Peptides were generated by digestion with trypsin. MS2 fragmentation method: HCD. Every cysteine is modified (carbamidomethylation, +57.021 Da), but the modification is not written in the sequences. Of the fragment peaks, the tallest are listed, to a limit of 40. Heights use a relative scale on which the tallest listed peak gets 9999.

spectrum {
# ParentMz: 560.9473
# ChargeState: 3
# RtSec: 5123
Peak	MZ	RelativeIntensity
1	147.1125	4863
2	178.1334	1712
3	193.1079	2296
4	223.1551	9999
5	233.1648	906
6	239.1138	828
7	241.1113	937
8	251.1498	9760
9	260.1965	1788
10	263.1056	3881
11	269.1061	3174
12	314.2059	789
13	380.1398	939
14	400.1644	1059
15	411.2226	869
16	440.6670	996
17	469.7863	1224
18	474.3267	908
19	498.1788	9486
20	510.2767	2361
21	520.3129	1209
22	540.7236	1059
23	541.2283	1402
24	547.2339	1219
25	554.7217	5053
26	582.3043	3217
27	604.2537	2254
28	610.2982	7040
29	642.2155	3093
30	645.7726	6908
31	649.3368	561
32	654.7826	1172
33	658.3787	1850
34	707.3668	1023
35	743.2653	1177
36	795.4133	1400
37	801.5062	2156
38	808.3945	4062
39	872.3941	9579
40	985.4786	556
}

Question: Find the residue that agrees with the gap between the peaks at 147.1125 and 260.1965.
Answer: A residue mass of 113.0841, that of leucine or isoleucine (L/I), matches the observed gap of 113.0840.

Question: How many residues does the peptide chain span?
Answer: 14 residues long.

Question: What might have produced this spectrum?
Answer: HMEEDTHDLVTLIK
Match confidence: 99%

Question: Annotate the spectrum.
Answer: 147.1125 = y1, 260.1965 = y2, 474.3267 = y4, 801.5062 = y7, 469.7863 = y8²⁺, 520.3129 = y9²⁺, 269.1061 = b2, 642.2155 = b5, 743.2653 = b6, 440.6670 = b7²⁺, 498.1788 = b8²⁺, 554.7217 = b9²⁺, 604.2537 = b10²⁺, 654.7826 = b11²⁺, 380.1398 = b3-H2O, 645.7726 = b11-H2O²⁺, 241.1113 = a2, 239.1138 = TH internal, 314.2059 = LVT internal

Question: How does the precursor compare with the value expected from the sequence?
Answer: Calculated m/z: 560.9469; error: +0.7 ppm.

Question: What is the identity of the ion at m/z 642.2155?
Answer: The ion at m/z 642.2155 is b5, corresponding to the first 5 residues (HMEED), charge 1+.